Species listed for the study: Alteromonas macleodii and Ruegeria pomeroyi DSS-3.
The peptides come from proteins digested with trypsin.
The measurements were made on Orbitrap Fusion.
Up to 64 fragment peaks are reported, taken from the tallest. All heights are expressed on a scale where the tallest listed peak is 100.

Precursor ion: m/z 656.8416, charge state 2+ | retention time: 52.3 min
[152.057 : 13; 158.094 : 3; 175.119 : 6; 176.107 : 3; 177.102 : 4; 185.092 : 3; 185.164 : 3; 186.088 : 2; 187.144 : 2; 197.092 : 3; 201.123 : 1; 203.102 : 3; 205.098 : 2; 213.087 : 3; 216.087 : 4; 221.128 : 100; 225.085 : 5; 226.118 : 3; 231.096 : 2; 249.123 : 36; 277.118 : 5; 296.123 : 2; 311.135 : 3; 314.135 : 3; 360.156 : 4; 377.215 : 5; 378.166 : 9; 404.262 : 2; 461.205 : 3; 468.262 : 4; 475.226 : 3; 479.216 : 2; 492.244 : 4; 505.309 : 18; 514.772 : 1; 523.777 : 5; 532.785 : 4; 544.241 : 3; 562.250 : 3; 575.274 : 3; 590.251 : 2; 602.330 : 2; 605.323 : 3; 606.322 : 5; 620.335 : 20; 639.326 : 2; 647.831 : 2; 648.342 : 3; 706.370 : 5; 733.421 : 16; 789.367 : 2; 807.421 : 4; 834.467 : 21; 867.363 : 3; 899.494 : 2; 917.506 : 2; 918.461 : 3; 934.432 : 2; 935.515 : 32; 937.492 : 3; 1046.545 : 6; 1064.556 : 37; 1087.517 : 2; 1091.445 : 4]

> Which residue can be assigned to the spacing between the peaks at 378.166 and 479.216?
The gap comes to 101.050. The residue that fits is threonine (T), residue mass 101.048.

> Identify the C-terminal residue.
The residue is lysine (K).

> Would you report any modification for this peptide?
No, none.

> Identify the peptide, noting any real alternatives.
TFETTLDTTRK - 0.99

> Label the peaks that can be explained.
185.09,TT-H2O internal
203.10,TT internal
213.09,ET-H2O internal
221.13,a2
231.10,ET internal
249.12,b2
277.12,FE internal
360.16,b3-H2O
378.17,b3
404.26,y3
461.21,b4-H2O
468.26,y8 2+
479.22,b4
505.31,y4
523.78,y9-H2O 2+
532.79,y9 2+
562.25,b5-H2O
575.27,b10-NH3 2+
602.33,y5-H2O
606.32,y10 2+
620.34,y5
647.83,precursor-H2O 2+
733.42,y6
834.47,y7
917.51,y8-H2O
935.52,y8
1046.55,y9-H2O
1064.56,y9

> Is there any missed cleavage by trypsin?
1, after R10.